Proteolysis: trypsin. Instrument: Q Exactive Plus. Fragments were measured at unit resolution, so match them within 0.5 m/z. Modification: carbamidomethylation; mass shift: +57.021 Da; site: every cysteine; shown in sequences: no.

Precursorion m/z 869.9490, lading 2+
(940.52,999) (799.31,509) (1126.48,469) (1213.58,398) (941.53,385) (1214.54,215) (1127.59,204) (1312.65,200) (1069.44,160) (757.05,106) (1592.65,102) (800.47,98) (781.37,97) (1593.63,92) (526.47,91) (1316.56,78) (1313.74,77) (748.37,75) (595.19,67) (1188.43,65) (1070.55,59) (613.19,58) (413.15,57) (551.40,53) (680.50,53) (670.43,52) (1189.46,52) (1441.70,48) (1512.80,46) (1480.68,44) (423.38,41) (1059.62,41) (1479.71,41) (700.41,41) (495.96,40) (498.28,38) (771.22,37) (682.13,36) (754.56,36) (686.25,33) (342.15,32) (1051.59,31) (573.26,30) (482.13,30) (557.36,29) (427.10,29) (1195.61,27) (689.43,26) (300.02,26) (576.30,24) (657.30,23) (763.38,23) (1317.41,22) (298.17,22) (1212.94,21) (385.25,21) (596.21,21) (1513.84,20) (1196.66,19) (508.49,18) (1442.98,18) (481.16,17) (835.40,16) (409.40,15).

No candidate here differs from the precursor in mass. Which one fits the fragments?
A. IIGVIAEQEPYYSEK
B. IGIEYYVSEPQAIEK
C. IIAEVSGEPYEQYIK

C
b and y ions matched to peaks: 7 for A, 3 for B and 23 for C.

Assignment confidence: very strong
Marked peaks:
* 298.17 = b3
* 423.38 = y3
* 427.10 = b4
* 498.28 = a5
* 526.47 = b5
* 551.40 = y4
* 595.19 = b6-H2O
* 596.21 = b6-H2O isotope
* 613.19 = b6
* 670.43 = b7
* 680.50 = y5
* 757.05 = y13++
* 781.37 = b8-H2O
* 799.31 = b8
* 800.47 = b8 isotope
* 940.52 = y7
* 941.53 = y7 isotope
* 1051.59 = y8-H2O
* 1059.62 = b10
* 1069.44 = y8
* 1070.55 = y8 isotope
* 1126.48 = y9
* 1127.59 = y9 isotope
* 1188.43 = b11
* 1189.46 = b11 isotope
* 1195.61 = y10-H2O
* 1196.66 = y10-H2O isotope
* 1213.58 = y10
* 1214.54 = y10 isotope
* 1312.65 = y11
* 1313.74 = y11 isotope
* 1316.56 = b12
* 1317.41 = b12 isotope
* 1441.70 = y12
* 1479.71 = b13
* 1480.68 = b13 isotope
* 1512.80 = y13
* 1513.84 = y13 isotope
* 1592.65 = b14
* 1593.63 = b14 isotope